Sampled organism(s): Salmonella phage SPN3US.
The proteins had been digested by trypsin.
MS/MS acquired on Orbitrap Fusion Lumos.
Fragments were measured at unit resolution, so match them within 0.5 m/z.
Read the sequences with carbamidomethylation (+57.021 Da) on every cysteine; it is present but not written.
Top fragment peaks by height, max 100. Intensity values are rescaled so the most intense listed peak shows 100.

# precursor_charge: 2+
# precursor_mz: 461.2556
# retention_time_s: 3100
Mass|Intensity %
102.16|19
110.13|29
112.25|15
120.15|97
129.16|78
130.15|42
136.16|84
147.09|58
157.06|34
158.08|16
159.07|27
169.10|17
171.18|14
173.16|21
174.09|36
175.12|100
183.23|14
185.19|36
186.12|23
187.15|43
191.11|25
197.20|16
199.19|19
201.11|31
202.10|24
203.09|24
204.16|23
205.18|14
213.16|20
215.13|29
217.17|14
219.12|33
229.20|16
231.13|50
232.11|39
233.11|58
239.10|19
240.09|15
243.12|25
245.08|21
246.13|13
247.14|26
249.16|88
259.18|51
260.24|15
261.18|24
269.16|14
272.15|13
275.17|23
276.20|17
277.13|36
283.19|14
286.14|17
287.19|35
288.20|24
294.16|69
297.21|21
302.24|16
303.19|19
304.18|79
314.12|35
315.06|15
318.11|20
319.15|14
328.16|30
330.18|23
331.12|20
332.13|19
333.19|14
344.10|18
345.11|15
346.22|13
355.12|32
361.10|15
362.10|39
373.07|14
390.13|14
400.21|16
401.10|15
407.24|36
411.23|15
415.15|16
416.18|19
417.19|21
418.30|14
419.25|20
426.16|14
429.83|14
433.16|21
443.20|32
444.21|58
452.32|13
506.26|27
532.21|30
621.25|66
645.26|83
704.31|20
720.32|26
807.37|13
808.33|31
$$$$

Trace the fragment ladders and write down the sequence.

With a charge of 2+, the precursor at m/z 461.2556 amounts to 920.497 Da as a neutral molecule.

Here is the y series, read from the C-terminus and starting from water plus a proton (19.018):
y1 147.09: +128.07 = K/Q
y2 294.16: +147.07 = F
y3 407.24: +113.08 = L/I
y4 506.26: +99.02 = V
y5 621.25: +114.99 = D
y6 720.32: +99.07 = V
y7 807.37: +87.05 = S
The gap from the last y ion to the whole peptide (MH+) is 114.13, which corresponds to N

The match is the peptide NSVDVLFK. Its calculated mass is 920.497 Da. The ladders do not distinguish L from I or K from Q.

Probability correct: 99%
Explained peaks:
120.15  immonium F
129.16  y1-H2O
147.09  y1
174.09  a2
283.19  b3-H2O
294.16  y2
407.24  y3
416.18  b4
452.32  parent-H2O++
506.26  y4
621.25  y5
720.32  y6
807.37  y7